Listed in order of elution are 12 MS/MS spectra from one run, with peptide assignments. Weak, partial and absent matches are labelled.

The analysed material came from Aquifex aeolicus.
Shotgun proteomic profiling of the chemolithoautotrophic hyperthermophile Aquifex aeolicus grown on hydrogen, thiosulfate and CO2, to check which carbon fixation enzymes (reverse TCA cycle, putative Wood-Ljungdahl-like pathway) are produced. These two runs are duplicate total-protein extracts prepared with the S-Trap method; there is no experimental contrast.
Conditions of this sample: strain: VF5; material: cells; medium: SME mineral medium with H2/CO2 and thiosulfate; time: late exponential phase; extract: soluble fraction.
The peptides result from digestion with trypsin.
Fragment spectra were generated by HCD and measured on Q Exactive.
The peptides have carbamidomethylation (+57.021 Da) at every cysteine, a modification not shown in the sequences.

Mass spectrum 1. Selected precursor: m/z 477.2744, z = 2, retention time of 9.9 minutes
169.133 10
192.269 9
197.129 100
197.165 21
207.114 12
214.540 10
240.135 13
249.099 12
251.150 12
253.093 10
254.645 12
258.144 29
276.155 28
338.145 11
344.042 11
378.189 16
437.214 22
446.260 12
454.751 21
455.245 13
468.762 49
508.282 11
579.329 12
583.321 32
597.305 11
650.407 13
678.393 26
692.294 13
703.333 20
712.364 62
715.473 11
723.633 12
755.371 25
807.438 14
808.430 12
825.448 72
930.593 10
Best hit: KLEHAVEK - 99%
Intensity explained: 51% | Bond coverage: 7 of 7 | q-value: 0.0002 | Residues the ladder does not order: none
Assigned peaks:
169.133 10 ?
192.269 9 ?
197.129 100 ?
197.165 21 ?
207.114 12 ?
214.540 10 ?
240.135 13 ?
249.099 12 ?
251.150 12 ?
253.093 10 ?
254.645 12 b4++
258.144 29 y2-H2O
276.155 28 y2
338.145 11 internal EHA
344.042 11 ?
378.189 16 ?
437.214 22 internal EHAV
446.260 12 y4
454.751 21 ?
455.245 13 ?
468.762 49 p-NH3++
508.282 11 b4
579.329 12 b5
583.321 32 y5
597.305 11 ?
650.407 13 ?
678.393 26 b6
692.294 13 ?
703.333 20 ?
712.364 62 y6
715.473 11 ?
723.633 12 ?
755.371 25 ?
807.438 14 b7
808.430 12 y7-NH3
825.448 72 y7
930.593 10 ?

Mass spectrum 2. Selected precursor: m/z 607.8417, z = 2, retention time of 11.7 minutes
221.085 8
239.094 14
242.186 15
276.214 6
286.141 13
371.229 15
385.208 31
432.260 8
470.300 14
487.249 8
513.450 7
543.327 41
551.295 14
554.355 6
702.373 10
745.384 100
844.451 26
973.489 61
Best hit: IKEVPSEERK - 99%
Intensity explained: 66% | Bond coverage: 5 of 9 | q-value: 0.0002 | Residues the ladder does not order: P5-E7, E8-K10
Assigned peaks:
221.085 8 ?
239.094 14 ?
242.186 15 b2
276.214 6 ?
286.141 13 ?
371.229 15 b3
385.208 31 ?
432.260 8 y3
470.300 14 b4
487.249 8 y8++
513.450 7 ?
543.327 41 ?
551.295 14 y9++
554.355 6 ?
702.373 10 ?
745.384 100 y6
844.451 26 y7
973.489 61 y8

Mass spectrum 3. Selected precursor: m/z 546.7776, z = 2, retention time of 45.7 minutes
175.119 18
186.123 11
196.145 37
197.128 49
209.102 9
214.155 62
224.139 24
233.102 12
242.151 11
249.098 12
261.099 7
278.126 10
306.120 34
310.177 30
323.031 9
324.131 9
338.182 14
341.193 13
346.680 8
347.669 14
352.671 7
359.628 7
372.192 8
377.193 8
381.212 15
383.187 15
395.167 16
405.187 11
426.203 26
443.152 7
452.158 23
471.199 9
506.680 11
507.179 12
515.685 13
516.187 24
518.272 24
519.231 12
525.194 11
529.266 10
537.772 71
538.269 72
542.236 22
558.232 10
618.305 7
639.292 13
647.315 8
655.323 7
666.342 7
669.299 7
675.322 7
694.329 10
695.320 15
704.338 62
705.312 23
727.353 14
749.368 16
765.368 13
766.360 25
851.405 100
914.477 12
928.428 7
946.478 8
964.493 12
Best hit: QLFGEHAYK - 99%
Intensity explained: 59% | Bond coverage: 7 of 8 | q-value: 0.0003 | Residues the ladder does not order: Y8-K9
Assigned peaks:
175.119 18 ?
186.123 11 ?
196.145 37 ?
197.128 49 ?
209.102 9 internal HA
214.155 62 a2
224.139 24 b2-H2O
233.102 12 ?
242.151 11 b2
249.098 12 ?
261.099 7 ?
278.126 10 ?
306.120 34 internal GEH-H2O
310.177 30 y2
323.031 9 ?
324.131 9 internal GEH
338.182 14 ?
341.193 13 ?
346.680 8 ?
347.669 14 b6-H2O++
352.671 7 y6++
359.628 7 ?
372.192 8 b3-NH3
377.193 8 ?
381.212 15 y3
383.187 15 b7-H2O++
395.167 16 internal GEHA
405.187 11 ?
426.203 26 y7++
443.152 7 ?
452.158 23 ?
471.199 9 internal FGEH
506.680 11 ?
507.179 12 ?
515.685 13 ?
516.187 24 ?
518.272 24 y4
519.231 12 ?
525.194 11 ?
529.266 10 ?
537.772 71 p-H2O++
538.269 72 p-NH3++
542.236 22 ?
558.232 10 ?
618.305 7 ?
639.292 13 ?
647.315 8 y5
655.323 7 ?
666.342 7 ?
669.299 7 ?
675.322 7 ?
694.329 10 b6-H2O
695.320 15 b6-NH3
704.338 62 y6
705.312 23 ?
727.353 14 ?
749.368 16 ?
765.368 13 b7-H2O
766.360 25 b7-NH3
851.405 100 y7
914.477 12 ?
928.428 7 b8-H2O
946.478 8 y8-H2O
964.493 12 y8

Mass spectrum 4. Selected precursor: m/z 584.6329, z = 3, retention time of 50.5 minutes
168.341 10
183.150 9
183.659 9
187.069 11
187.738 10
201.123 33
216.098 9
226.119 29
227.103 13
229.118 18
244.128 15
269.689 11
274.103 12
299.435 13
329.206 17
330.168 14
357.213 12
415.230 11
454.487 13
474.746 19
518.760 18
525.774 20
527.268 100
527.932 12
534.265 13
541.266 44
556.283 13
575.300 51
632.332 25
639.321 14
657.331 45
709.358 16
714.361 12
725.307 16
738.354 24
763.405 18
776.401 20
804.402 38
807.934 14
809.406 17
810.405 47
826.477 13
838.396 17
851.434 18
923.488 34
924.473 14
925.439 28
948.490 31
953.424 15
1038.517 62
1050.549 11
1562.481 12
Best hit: RVNGETFPIDAHPNGK - 90%
Intensity explained: 22% | Bond coverage: 6 of 15 | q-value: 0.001 | Residues the ladder does not order: R1-E5, D10-H12, P13-K16
Assigned peaks:
168.341 10 ?
183.150 9 ?
183.659 9 ?
187.069 11 ?
187.738 10 ?
201.123 33 ?
216.098 9 ?
226.119 29 ?
227.103 13 ?
229.118 18 ?
244.128 15 ?
269.689 11 ?
274.103 12 ?
299.435 13 ?
329.206 17 ?
330.168 14 ?
357.213 12 ?
415.230 11 y4
454.487 13 ?
474.746 19 y9++
518.760 18 ?
525.774 20 ?
527.268 100 ?
527.932 12 ?
534.265 13 internal PIDAH
541.266 44 ?
556.283 13 b5
575.300 51 ?
632.332 25 ?
639.321 14 b6-H2O
657.331 45 b6
709.358 16 ?
714.361 12 ?
725.307 16 ?
738.354 24 y7
763.405 18 ?
776.401 20 a7
804.402 38 b7
807.934 14 ?
809.406 17 ?
810.405 47 ?
826.477 13 ?
838.396 17 ?
851.434 18 y8
923.488 34 ?
924.473 14 ?
925.439 28 ?
948.490 31 y9
953.424 15 ?
1038.517 62 ?
1050.549 11 ?
1562.481 12 ?

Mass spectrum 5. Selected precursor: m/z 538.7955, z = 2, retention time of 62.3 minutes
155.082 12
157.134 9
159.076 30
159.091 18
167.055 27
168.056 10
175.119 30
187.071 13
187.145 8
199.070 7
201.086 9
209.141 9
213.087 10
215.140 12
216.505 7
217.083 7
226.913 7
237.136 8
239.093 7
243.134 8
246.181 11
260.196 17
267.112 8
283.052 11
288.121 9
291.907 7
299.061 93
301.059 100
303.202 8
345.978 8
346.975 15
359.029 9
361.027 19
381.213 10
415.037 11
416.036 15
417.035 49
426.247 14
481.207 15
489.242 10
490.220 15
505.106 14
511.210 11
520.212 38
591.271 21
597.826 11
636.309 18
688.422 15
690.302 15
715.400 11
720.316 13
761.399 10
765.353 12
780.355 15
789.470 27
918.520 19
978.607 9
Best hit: SAETTLEVVK - 90%
Intensity explained: 13% | Bond coverage: 5 of 9 | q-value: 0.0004 | Residues the ladder does not order: S1-A2, L6-V8, V9-K10
Assigned peaks:
155.082 12 ?
157.134 9 ?
159.076 30 b2
159.091 18 ?
167.055 27 ?
168.056 10 ?
175.119 30 ?
187.071 13 ?
187.145 8 ?
199.070 7 ?
201.086 9 ?
209.141 9 ?
213.087 10 ?
215.140 12 ?
216.505 7 ?
217.083 7 ?
226.913 7 ?
237.136 8 ?
239.093 7 ?
243.134 8 ?
246.181 11 y2
260.196 17 ?
267.112 8 ?
283.052 11 ?
288.121 9 b3
291.907 7 ?
299.061 93 ?
301.059 100 ?
303.202 8 ?
345.978 8 ?
346.975 15 ?
359.029 9 ?
361.027 19 ?
381.213 10 ?
415.037 11 ?
416.036 15 ?
417.035 49 ?
426.247 14 ?
481.207 15 ?
489.242 10 ?
490.220 15 b5
505.106 14 ?
511.210 11 ?
520.212 38 ?
591.271 21 ?
597.826 11 ?
636.309 18 ?
688.422 15 y6
690.302 15 ?
715.400 11 ?
720.316 13 ?
761.399 10 ?
765.353 12 ?
780.355 15 ?
789.470 27 y7
918.520 19 y8
978.607 9 ?

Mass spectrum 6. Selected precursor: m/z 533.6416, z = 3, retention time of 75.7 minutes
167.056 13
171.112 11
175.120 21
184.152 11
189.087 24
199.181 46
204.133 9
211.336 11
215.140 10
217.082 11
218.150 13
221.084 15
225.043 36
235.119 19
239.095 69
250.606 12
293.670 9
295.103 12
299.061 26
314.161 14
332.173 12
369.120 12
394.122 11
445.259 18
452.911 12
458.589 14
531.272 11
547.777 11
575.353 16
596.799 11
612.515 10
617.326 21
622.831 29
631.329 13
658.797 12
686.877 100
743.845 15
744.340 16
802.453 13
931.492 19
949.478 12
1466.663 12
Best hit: LIKEALEGKEEALR - 90%
Intensity explained: 31% | Bond coverage: 6 of 13 | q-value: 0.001 | Residues the ladder does not order: E4-L6, G8-K9, E10-L13
Assigned peaks:
167.056 13 ?
171.112 11 ?
175.120 21 y1
184.152 11 ?
189.087 24 ?
199.181 46 a2
204.133 9 ?
211.336 11 ?
215.140 10 ?
217.082 11 ?
218.150 13 ?
221.084 15 ?
225.043 36 ?
235.119 19 ?
239.095 69 ?
250.606 12 ?
293.670 9 ?
295.103 12 ?
299.061 26 ?
314.161 14 ?
332.173 12 ?
369.120 12 ?
394.122 11 ?
445.259 18 ?
452.911 12 ?
458.589 14 ?
531.272 11 ?
547.777 11 ?
575.353 16 ?
596.799 11 ?
612.515 10 ?
617.326 21 y5
622.831 29 y11++
631.329 13 ?
658.797 12 ?
686.877 100 y12++
743.845 15 ?
744.340 16 ?
802.453 13 y7
931.492 19 y8
949.478 12 ?
1466.663 12 ?

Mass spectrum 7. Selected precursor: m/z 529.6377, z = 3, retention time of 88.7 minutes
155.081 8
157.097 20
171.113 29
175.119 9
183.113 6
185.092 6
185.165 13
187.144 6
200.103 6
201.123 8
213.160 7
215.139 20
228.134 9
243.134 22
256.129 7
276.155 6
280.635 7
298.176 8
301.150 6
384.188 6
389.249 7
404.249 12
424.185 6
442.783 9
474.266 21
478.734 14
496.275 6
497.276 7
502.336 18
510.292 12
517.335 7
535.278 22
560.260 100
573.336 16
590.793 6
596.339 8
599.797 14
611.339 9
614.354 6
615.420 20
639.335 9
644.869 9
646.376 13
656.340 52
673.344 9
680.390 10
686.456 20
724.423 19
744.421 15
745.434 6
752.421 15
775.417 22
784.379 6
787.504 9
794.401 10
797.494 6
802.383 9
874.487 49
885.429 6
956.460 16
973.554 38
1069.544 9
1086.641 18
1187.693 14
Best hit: VGAATTLVVEEIKEK - 99%
Intensity explained: 29% | Bond coverage: 13 of 14 | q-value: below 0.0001 | Residues the ladder does not order: E14-K15
Assigned peaks:
155.081 8 ?
157.097 20 b2
171.113 29 ?
175.119 9 ?
183.113 6 ?
185.092 6 ?
185.165 13 ?
187.144 6 ?
200.103 6 internal GAA
201.123 8 ?
213.160 7 ?
215.139 20 ?
228.134 9 b3
243.134 22 ?
256.129 7 ?
276.155 6 y2
280.635 7 ?
298.176 8 ?
301.150 6 internal GAAT
384.188 6 ?
389.249 7 ?
404.249 12 y3
424.185 6 ?
442.783 9 ?
474.266 21 ?
478.734 14 ?
496.275 6 ?
497.276 7 ?
502.336 18 ?
510.292 12 ?
517.335 7 y4
535.278 22 ?
560.260 100 ?
573.336 16 ?
590.793 6 ?
596.339 8 b7-H2O
599.797 14 ?
611.339 9 ?
614.354 6 b7
615.420 20 ?
639.335 9 ?
644.869 9 y11++
646.376 13 y5
656.340 52 ?
673.344 9 ?
680.390 10 y12++
686.456 20 ?
724.423 19 ?
744.421 15 y14++
745.434 6 ?
752.421 15 ?
775.417 22 y6
784.379 6 ?
787.504 9 ?
794.401 10 ?
797.494 6 ?
802.383 9 ?
874.487 49 y7
885.429 6 ?
956.460 16 ?
973.554 38 y8
1069.544 9 ?
1086.641 18 y9
1187.693 14 y10

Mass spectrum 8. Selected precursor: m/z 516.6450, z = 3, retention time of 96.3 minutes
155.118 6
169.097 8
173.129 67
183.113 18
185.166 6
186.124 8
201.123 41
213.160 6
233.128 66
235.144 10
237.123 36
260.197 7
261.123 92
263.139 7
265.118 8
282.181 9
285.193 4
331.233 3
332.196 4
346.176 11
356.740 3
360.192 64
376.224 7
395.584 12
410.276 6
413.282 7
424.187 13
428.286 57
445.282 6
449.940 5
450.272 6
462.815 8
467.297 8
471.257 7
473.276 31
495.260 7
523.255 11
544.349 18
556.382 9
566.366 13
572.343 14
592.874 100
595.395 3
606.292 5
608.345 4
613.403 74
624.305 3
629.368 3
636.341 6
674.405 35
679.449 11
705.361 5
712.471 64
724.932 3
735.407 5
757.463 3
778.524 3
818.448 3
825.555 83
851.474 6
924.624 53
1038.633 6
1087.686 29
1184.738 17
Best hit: VTYPYVLVGKPAIK - 99%
Intensity explained: 92% | Bond coverage: 12 of 13 | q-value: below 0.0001 | Residues the ladder does not order: I13-K14
Assigned peaks:
155.118 6 ?
169.097 8 internal PA
173.129 67 a2
183.113 18 b2-H2O
185.166 6 internal VL-CO
186.124 8 internal GK
201.123 41 b2
213.160 6 internal VL
233.128 66 internal YP-CO
235.144 10 internal YV-CO
237.123 36 internal TY-CO
260.197 7 y2
261.123 92 internal YP
263.139 7 internal YV
265.118 8 internal TY
282.181 9 internal PAI
285.193 4 internal VGK
331.233 3 y3
332.196 4 ?
346.176 11 b3-H2O
356.740 3 y7++
360.192 64 internal PYV
376.224 7 internal YVL
395.584 12 y11+++
410.276 6 y4-H2O
413.282 7 y8++
424.187 13 internal YPY
428.286 57 y4
445.282 6 ?
449.940 5 y12+++
450.272 6 y12+++ iso1
462.815 8 y9++
467.297 8 ?
471.257 7 ?
473.276 31 internal PYVL
495.260 7 ?
523.255 11 internal YPYV
544.349 18 y10++
556.382 9 y5
566.366 13 ?
572.343 14 internal PYVLV
592.874 100 y11++
595.395 3 ?
606.292 5 b5-H2O
608.345 4 ?
613.403 74 y6
624.305 3 b5
629.368 3 internal PYVLVG
636.341 6 ?
674.405 35 y12++
679.449 11 ?
705.361 5 b6-H2O
712.471 64 y7
724.932 3 y13++
735.407 5 ?
757.463 3 ?
778.524 3 ?
818.448 3 b7-H2O
825.555 83 y8
851.474 6 ?
924.624 53 y9
1038.633 6 ?
1087.686 29 y10
1184.738 17 y11

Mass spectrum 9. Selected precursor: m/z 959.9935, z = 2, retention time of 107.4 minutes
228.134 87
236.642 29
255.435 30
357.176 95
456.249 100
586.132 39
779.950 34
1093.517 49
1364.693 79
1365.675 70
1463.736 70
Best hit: VQEVVSALNTECEITVK - 90%
Intensity explained: 59% | Bond coverage: 4 of 16 | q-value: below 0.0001 | Residues the ladder does not order: V1-Q2, V5-L8, N9-K17
Assigned peaks:
228.134 87 b2
236.642 29 ?
255.435 30 ?
357.176 95 b3
456.249 100 b4
586.132 39 ?
779.950 34 ?
1093.517 49 y9
1364.693 79 ?
1365.675 70 ?
1463.736 70 y13

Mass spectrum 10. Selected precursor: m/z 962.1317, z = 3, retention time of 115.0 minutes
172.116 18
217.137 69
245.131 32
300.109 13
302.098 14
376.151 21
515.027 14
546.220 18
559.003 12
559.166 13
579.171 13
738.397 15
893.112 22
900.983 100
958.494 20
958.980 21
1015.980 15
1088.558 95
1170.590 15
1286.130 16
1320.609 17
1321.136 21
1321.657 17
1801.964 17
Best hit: MIADDYPYDPEVYNGQRPAASTAVIK - 60%
Assigned peaks:
172.116 18 ?
217.137 69 a2
245.131 32 b2
300.109 13 ?
302.098 14 internal ADD
376.151 21 internal DYP
515.027 14 ?
546.220 18 b5
559.003 12 ?
559.166 13 ?
579.171 13 ?
738.397 15 y14++
893.112 22 ?
900.983 100 y17++
958.494 20 y18++
958.980 21 ?
1015.980 15 ?
1088.558 95 y20++
1170.590 15 ?
1286.130 16 ?
1320.609 17 y24++
1321.136 21 ?
1321.657 17 ?
1801.964 17 ?

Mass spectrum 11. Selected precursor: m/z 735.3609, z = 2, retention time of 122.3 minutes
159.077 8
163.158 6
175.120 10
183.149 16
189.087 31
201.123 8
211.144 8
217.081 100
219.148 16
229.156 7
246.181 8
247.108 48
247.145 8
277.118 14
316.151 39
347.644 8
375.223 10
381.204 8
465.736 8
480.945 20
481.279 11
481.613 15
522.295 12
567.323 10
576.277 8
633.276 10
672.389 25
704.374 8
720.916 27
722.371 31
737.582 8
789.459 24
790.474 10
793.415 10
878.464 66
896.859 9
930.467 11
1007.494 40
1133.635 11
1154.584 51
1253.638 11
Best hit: SEVFEGVAEFEVK - 99%
Intensity explained: 56% | Bond coverage: 8 of 12 | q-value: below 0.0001 | Residues the ladder does not order: S1-E2, G6-V7, A8-E9, V12-K13
Assigned peaks:
159.077 8 ?
163.158 6 ?
175.120 10 ?
183.149 16 ?
189.087 31 a2
201.123 8 ?
211.144 8 ?
217.081 100 b2
219.148 16 internal VF-CO
229.156 7 y2-NH3
246.181 8 y2
247.108 48 ?
247.145 8 internal VF
277.118 14 internal FE
316.151 39 b3
347.644 8 ?
375.223 10 y3
381.204 8 ?
465.736 8 ?
480.945 20 ?
481.279 11 ?
481.613 15 ?
522.295 12 y4
567.323 10 ?
576.277 8 ?
633.276 10 ?
672.389 25 ?
704.374 8 ?
720.916 27 ?
722.371 31 y6
737.582 8 ?
789.459 24 ?
790.474 10 ?
793.415 10 ?
878.464 66 y8
896.859 9 ?
930.467 11 ?
1007.494 40 y9
1133.635 11 ?
1154.584 51 y10
1253.638 11 y11

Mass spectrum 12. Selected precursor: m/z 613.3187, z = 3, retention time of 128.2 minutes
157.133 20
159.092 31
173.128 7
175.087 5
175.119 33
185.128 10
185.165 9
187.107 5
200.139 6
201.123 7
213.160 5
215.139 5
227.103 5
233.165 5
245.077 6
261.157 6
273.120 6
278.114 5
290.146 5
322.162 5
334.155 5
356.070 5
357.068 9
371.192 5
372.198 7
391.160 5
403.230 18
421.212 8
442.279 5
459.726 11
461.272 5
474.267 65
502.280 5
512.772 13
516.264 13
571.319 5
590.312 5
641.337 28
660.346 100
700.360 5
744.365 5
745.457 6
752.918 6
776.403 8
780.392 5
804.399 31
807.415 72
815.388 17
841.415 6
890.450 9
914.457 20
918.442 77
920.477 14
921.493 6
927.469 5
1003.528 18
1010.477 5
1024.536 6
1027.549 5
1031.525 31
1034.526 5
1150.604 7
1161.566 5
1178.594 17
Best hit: NTRPTAYNLFWALDR - 99%
Intensity explained: 72% | Bond coverage: 10 of 14 | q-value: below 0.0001 | Residues the ladder does not order: N1-R3, P4-A6
Assigned peaks:
157.133 20 internal AL-CO
159.092 31 imm. W
173.128 7 ?
175.087 5 ?
175.119 33 y1
185.128 10 internal AL
185.165 9 ?
187.107 5 ?
200.139 6 ?
201.123 7 ?
213.160 5 ?
215.139 5 ?
227.103 5 ?
233.165 5 internal LF-CO
245.077 6 ?
261.157 6 internal LF
273.120 6 y2-NH3
278.114 5 internal YN
290.146 5 y2
322.162 5 y5-NH3++
334.155 5 internal FW
356.070 5 ?
357.068 9 ?
371.192 5 ?
372.198 7 b3
391.160 5 ?
403.230 18 y3
421.212 8 ?
442.279 5 ?
459.726 11 b8++
461.272 5 ?
474.267 65 y4
502.280 5 ?
512.772 13 ?
516.264 13 b9++
571.319 5 ?
590.312 5 ?
641.337 28 b6
660.346 100 y5
700.360 5 ?
744.365 5 ?
745.457 6 ?
752.918 6 ?
776.403 8 a7
780.392 5 ?
804.399 31 b7
807.415 72 y6
815.388 17 ?
841.415 6 ?
890.450 9 a8
914.457 20 ?
918.442 77 b8
920.477 14 ?
921.493 6 ?
927.469 5 ?
1003.528 18 a9
1010.477 5 ?
1024.536 6 ?
1027.549 5 ?
1031.525 31 b9
1034.526 5 ?
1150.604 7 a10
1161.566 5 b10-NH3
1178.594 17 b10